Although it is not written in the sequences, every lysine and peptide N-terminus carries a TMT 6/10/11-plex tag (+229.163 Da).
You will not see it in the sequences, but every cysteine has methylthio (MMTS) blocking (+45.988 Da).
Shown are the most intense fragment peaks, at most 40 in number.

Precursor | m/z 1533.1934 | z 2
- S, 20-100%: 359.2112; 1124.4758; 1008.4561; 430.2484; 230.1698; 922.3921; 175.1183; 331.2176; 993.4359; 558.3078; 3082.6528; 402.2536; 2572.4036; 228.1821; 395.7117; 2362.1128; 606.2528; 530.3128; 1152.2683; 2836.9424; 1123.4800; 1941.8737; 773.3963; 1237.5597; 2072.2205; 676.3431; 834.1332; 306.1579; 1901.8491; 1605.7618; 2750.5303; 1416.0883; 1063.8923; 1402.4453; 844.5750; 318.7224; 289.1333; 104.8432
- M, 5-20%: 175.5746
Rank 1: EAQNTCAMLTTFNEIDMSNIQEMR, 99%
Modified residues: only the fixed ones | Monoisotopic mass: 3064.3635 Da | Mass error: +2.8 ppm | Matched intensity: 58% | Bond coverage: 13 of 23 | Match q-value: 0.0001 | Protein match: Dihydrolipoyllysine-residue succinyltransferase component of 2-oxoglutarate dehydrogenase complex, mitochondrial (DLST, G1T9T5) | Position in protein: 313-336 | Order not fixed by the main ion series: N4-T5, T10-I15, M17-N19, I20-E22
Ion assignments:
175.1183	y1
306.1579	y2
676.3431	y5
1008.4561	y8
1123.4800	y9
359.2112	b1
430.2484	b2
558.3078	b3
773.3963	b5
922.3921	b6
993.4359	b7
1124.4758	b8
1237.5597	b9
289.1333	y2-NH3
331.2176	a1
402.2536	a2
530.3128	a3
230.1698	intact tag

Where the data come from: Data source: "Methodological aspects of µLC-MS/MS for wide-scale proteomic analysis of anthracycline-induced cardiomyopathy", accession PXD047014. Organism of origin: Oryctolagus cuniculus. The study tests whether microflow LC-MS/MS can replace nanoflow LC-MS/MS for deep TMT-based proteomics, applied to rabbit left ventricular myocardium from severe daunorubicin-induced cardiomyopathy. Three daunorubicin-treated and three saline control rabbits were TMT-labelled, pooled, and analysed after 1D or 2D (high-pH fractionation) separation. enzyme=trypsin. The fragmentation method was HCD, and the measurements were made on Q Exactive.